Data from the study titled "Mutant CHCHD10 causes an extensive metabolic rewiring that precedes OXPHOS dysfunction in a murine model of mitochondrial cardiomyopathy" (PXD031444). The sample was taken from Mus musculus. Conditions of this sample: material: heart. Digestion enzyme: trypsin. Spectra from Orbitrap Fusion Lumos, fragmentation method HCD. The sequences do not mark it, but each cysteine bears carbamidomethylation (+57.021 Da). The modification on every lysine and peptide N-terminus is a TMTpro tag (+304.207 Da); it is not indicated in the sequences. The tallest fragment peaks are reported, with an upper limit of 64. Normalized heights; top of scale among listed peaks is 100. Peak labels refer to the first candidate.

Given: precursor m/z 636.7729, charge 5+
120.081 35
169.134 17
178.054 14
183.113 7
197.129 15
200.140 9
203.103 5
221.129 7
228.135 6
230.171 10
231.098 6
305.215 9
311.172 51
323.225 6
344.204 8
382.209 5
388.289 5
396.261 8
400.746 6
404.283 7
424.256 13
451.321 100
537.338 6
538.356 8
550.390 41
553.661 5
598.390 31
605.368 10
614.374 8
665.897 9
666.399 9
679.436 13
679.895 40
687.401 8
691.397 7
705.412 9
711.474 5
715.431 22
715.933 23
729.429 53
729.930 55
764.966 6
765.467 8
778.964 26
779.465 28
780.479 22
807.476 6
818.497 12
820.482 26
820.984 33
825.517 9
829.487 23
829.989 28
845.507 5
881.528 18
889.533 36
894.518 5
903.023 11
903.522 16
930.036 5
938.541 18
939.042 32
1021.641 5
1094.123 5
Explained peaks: 120.081 [F immonium]; 169.134 [PV-CO internal]; 197.129 [PV internal]; 200.140 [NI-CO internal]; 203.103 [TT internal]; 228.135 [NI internal]; 231.098 [ET internal]; 305.215 [tag ion]; 311.172 [PVN internal]; 382.209 [APVN internal]; 404.283 [b1]; 424.256 [PVNI internal]; 451.321 [y1]; 537.338 [b7++]; 550.390 [y2]; 605.368 [b9-H2O++]; 614.374 [b9++]; 679.436 [y3]; 679.895 [b10++]; 691.397 [b4]; 729.429 [b11++]; 729.930 [b11++ M+1]; 778.964 [b12++]; 779.465 [b12++ M+1]; 780.479 [y4]; 820.482 [b13-H2O++]; 820.984 [b13-H2O++ M+1]; 829.487 [b13++]; 829.989 [b13++ M+1]; 881.528 [y5]; 903.023 [b14++]; 903.522 [b14++ M+1]; 930.036 [b15-NH3++]; 938.541 [b15++]; 939.042 [b15++ M+1]
Sequences that fit:
  VETGILRPGMVVTFAPVNITTEVK, 99%
Mods: only the fixed ones | Error: -0.1 ppm | Share of listed intensity explained: 73% | Backbone bonds with an ion: 15 of 23 | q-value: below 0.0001 | Protein match: Elongation factor 1-alpha 2 (Eef1a2, P62631) | Residues: 267-290 | Precursor neutral mass: 3178.828 Da | Order taken from the database: E2-G4, I5-R7, P8-G9, P16-I19